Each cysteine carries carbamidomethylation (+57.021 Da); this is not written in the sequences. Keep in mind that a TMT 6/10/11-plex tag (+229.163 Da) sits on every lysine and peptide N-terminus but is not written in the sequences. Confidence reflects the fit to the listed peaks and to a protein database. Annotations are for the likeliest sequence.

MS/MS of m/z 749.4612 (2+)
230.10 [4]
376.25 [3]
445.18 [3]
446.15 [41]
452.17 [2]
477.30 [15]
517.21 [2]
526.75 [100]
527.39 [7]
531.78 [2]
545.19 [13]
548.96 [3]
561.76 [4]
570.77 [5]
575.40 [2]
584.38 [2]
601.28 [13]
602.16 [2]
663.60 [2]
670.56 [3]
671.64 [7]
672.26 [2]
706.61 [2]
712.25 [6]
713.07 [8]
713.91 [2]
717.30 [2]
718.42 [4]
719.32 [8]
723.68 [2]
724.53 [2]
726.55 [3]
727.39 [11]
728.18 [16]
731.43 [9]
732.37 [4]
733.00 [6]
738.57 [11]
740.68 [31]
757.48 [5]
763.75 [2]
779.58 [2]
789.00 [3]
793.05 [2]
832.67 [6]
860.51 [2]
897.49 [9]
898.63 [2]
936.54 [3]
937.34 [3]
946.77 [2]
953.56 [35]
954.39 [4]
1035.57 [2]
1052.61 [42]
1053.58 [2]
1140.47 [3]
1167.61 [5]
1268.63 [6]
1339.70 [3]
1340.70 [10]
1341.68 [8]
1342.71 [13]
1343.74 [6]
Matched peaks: 376.25 -> y1+; 601.28 -> y3+; 757.48 -> y4+; 953.56 -> y6+; 477.30 -> y6++; 1052.61 -> y7+; 526.75 -> y7++; 1167.61 -> y8+; 446.15 -> b2+; 545.19 -> b3+; 897.49 -> b6+; 936.54 -> y6-NH3+; 1035.57 -> y7-NH3+; 517.21 -> a3+; 740.68 -> precursor-H2O++; 602.16 -> y3+ M+1; 898.63 -> b6+ M+1; 954.39 -> y6+ M+1; 1053.58 -> y7+ M+1
Proposed peptides:
#1 TDVPVRPQK: 98%
Error: -0.1 ppm | Matched intensity: 60% | From protein: Inter-alpha-trypsin inhibitor heavy chain H5 (ITIH5, Q86UX2) | Location: 543-551 | Species: Homo sapiens

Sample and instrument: Sample from Homo sapiens. Protease for the digest: trypsin. Spectra were acquired by CID fragmentation; the instrument was Orbitrap Fusion. MS2 resolution: low (0.5 m/z tolerance).